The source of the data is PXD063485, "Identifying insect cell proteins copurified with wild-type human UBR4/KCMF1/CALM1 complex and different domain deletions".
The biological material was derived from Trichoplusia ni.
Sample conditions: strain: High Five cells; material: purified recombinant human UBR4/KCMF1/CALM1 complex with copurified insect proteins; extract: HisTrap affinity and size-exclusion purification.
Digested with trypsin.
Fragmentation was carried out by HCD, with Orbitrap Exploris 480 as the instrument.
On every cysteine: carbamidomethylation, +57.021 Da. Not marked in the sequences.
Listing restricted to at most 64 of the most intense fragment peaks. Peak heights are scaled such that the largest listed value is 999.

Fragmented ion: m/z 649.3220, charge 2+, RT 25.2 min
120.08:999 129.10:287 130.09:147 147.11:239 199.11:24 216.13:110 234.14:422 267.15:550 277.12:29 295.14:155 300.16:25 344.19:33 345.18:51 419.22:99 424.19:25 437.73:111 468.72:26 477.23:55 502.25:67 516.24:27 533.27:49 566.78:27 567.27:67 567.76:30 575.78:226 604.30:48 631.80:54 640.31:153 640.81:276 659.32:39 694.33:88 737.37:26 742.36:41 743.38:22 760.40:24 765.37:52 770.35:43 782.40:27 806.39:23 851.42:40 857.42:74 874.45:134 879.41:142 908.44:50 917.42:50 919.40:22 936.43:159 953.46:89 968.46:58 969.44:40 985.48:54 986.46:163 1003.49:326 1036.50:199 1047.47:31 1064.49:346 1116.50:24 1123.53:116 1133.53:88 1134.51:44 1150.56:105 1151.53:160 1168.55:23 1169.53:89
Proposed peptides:
#1 FFENRANGQSK (confidence 0.90)
Modifications: none; Chemical formula: C56H84N18O18; Precursor error: +6.4 ppm; Matched intensity: 87%; Precursor neutral mass: 1296.629 Da; Residues whose order the peaks leave open: none
Fragment assignments:
| m/z | ion |
|---|---|
| 120.08 | F immonium |
| 267.15 | a2 |
| 234.14 | y2 |
| 1064.49 | b9 |
| 1003.49 | y9 |
| 129.10 | y1-H2O |
| 640.81 | parent-NH3++ |
| 147.11 | y1 |
| 575.78 | y10++ |
| 1036.50 | a9 |
| 986.46 | y9-NH3 |
| 1151.53 | b10 |
| 936.43 | b8 |
| 295.14 | b2 |
| 640.31 | parent-H2O++ |
| 130.09 | y1-NH3 |
| 879.41 | b7 |
| 874.45 | y8 |
| 1123.53 | a10 |
| 437.73 | y8++ |
| 216.13 | y2-H2O |
| 1150.56 | y10 |
| 419.22 | y4 |
| 694.33 | b5 |
| 857.42 | y8-NH3 |
| 502.25 | y9++ |
| 985.48 | y9-H2O |
| 765.37 | b6 |
| 345.18 | y3-NH3 |
| 908.44 | a8 |
| 533.27 | y5 |
| 604.30 | y6 |
| 851.42 | a7 |
| 344.19 | y3-H2O |
| 1047.47 | b9-NH3 |
| 277.12 | int. FE |
| 566.78 | y10-H2O++ |
| 516.24 | y5-NH3 |
| 468.72 | b8++ |
| 737.37 | a6 |
| 424.19 | b3 |
| 760.40 | y7 |
| 743.38 | y7-NH3 |
| 919.40 | b8-NH3 |